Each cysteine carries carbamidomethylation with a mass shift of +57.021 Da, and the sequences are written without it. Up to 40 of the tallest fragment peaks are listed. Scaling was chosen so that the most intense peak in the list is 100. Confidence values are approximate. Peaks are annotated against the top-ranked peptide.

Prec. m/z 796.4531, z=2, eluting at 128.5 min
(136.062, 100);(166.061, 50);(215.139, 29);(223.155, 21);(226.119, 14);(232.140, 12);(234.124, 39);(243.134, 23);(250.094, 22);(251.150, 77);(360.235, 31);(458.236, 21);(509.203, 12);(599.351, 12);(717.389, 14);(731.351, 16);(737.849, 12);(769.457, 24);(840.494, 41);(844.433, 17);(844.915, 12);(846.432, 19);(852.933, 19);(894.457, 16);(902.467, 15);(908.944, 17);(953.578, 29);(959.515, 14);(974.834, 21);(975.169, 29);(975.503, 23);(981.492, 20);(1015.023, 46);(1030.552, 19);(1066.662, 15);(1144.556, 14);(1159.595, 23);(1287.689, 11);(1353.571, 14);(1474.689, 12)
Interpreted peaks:
y6 599.35
y8 769.46
y9 840.49
y10 953.58
y11 1066.66
b4-NH3 509.20
Sequence: QSYFLIAGIAGINPK
Estimated probability: 80%
Neutral mass: 1590.892 Da

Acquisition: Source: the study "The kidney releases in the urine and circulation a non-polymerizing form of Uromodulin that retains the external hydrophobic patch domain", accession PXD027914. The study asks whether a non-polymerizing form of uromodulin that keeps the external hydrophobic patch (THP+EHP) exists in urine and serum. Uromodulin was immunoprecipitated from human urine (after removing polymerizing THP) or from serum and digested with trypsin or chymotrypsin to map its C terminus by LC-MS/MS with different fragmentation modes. Experimental condition: organism: Homo sapiens; method: Orbitrap Fusion Lumos, trypsin digest, EThcD. The proteins were cleaved with trypsin. Fragmentation mode: HCD.